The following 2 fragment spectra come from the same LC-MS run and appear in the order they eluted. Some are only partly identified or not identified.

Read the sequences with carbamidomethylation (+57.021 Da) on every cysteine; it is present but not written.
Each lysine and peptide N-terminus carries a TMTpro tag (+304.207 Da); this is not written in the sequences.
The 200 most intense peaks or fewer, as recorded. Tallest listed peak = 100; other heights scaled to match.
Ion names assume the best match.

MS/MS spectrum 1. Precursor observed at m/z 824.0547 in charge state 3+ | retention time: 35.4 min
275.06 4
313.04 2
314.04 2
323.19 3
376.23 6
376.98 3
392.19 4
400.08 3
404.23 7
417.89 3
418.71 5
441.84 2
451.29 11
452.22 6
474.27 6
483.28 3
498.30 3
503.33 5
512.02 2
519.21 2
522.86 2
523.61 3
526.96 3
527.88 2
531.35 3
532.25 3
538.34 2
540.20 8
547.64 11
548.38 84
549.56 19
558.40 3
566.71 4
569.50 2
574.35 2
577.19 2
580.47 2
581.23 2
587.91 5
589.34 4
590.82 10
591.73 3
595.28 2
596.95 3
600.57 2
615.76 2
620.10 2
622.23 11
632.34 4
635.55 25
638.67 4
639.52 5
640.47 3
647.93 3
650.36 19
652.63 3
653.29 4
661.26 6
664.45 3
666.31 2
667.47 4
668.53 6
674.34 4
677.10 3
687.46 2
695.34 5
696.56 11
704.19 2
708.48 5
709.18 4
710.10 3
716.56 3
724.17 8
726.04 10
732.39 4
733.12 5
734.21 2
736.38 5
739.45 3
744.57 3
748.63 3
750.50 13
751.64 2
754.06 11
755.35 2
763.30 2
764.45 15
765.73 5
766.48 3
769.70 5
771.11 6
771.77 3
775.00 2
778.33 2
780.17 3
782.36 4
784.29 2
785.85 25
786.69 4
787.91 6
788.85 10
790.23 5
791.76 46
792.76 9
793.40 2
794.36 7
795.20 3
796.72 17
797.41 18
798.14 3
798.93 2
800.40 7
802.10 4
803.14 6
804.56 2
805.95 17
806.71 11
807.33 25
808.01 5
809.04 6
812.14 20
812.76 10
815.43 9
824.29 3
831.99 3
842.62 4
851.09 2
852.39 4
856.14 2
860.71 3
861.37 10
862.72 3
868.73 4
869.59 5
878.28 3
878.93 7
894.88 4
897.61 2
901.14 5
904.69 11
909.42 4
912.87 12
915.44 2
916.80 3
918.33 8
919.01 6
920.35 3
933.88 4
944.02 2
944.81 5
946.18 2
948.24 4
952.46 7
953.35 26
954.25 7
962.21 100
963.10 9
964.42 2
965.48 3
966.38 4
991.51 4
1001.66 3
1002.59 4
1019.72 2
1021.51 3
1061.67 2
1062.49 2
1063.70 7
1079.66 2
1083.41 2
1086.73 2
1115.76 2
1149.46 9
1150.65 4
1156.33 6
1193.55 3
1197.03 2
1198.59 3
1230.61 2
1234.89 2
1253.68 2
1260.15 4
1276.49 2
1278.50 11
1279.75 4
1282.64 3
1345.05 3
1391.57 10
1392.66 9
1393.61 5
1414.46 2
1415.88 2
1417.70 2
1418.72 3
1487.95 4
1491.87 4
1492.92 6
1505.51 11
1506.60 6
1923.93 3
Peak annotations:
451.29	y1 +K
548.38	y2 +P
635.55	y3 +S
750.50	y4 +D
965.48	y6 +SQ
1079.66	y7 +N
726.04	y10++ +EEL
392.19	b1 +S
1149.46	b8
1278.50	b9 +E
1391.57	b10 +L
696.56	b10++
1505.51	b11 +N
796.72	b12++ +S
962.21	b15++ +QDS
590.82	b9-H3PO4++
812.14	b13-H3PO4++
912.87	b15-H3PO4++
953.35	b15-H2O++ or b15-NH3++
791.76	prec-H3PO4+++
549.56	y2 13C
751.64	y4 13C
1150.65	b8 13C
1392.66	b10 13C
1506.60	b11 13C
Match: SASS[Phospho]DTSEELNSQDSPK, 45%; or SAS[Phospho]SDTSEELNSQDSPK, 30%; or SASSDT[Phospho]SEELNSQDSPK, 10%; or SASSDTS[Phospho]EELNSQDSPK, 5%
The site of the modification is ambiguous.

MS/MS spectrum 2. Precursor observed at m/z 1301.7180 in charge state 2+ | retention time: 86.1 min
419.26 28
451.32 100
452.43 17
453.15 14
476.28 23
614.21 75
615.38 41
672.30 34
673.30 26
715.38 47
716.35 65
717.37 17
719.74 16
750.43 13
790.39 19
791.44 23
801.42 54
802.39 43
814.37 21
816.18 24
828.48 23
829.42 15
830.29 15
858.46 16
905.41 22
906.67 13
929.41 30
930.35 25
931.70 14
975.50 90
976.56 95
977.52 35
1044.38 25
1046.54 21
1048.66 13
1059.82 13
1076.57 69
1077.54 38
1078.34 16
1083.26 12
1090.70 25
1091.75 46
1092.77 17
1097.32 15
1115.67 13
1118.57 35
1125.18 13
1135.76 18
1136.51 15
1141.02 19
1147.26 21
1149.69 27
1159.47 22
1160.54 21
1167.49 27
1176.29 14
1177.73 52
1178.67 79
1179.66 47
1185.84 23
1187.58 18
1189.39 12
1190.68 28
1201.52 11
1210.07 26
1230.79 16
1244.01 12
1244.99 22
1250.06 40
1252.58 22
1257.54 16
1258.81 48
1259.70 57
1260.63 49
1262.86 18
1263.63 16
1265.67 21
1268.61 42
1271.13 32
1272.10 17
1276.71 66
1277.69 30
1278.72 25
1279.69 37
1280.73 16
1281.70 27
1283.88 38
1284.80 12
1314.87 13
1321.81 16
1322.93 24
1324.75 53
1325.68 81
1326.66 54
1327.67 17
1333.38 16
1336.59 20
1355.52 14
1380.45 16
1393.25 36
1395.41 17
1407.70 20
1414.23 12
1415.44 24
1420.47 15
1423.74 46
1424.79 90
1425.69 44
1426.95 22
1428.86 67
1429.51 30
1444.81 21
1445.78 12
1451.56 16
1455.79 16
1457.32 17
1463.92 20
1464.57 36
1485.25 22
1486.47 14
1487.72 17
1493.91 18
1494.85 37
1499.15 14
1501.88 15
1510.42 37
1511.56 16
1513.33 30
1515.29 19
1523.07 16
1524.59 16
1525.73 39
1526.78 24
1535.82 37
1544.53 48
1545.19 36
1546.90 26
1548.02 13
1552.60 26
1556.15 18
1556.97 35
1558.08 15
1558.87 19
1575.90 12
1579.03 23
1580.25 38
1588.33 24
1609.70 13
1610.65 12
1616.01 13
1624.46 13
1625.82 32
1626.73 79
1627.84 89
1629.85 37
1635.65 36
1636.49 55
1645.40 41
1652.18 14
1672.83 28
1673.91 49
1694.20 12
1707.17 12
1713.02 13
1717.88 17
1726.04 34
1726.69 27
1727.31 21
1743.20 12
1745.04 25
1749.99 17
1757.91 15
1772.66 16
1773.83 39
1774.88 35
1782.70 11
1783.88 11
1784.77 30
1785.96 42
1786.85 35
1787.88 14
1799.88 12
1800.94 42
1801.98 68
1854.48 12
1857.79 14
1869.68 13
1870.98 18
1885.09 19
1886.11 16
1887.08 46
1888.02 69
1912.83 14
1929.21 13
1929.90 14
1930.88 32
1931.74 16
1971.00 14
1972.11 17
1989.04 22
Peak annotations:
451.32	y1 +K
614.21	y2 +Y
715.38	y3 +T
828.48	y4 +L
975.50	y5 +F
1090.70	y6 +D
1177.73	y7 +S
1324.75	y8 +F
1423.74	y9 +V
1799.88	y13
1929.21	y14 +E
1091.75	y17++ +GPV
1178.67	b9
1424.79	b11 +VF
1626.73	b13 +SD
1773.83	b14 +F
1887.08	b15 +L
1407.70	b11-NH3
1609.70	b13-NH3
1971.00	b16-NH3
452.43	y1 13C
829.42	y4 13C
1179.66	b9 13C
1425.69	b11 13C
1610.65	b13-NH3 13C
1627.84	b13 13C
1774.88	b14 13C
1972.11	b16-NH3 13C
Match: N[Deamidated]GPVEGAFTVFSDFLTYK selected as M+1, 85%
Modifications: deamidation on N1 | Calculated mass: 2600.3660 Da | Backbone bonds with an ion: 12 of 17 | Order not fixed by the main ion series: G2-V4, G6-T9

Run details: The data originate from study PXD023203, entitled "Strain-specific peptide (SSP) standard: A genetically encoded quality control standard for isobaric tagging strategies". Sample organism: Mus musculus. A TMTpro 16-plex reference sample built from liver proteomes of eight genetically divergent mouse strains serves as a standard to measure reporter-ion interference, using peptides carrying strain-specific missense variants. The same mixed standard was injected in triplicate with three acquisition methods (high-resolution MS2, SPS-MS3, real-time-search MS3), each with and without FAIMS ion mobility. Recorded for this sample: material: liver; mixed channels: liver from 8 mouse strains (129S1/SvImJ, A/J, C57BL/6J, CAST/EiJ, NOD/ShiLtJ, NZO/HlLtJ, PWK/PhJ, WSB/EiJ). Protease: trypsin. The instrument in this experiment was Orbitrap Eclipse; ions were fragmented by CID. Fragment tolerance: 0.5 m/z.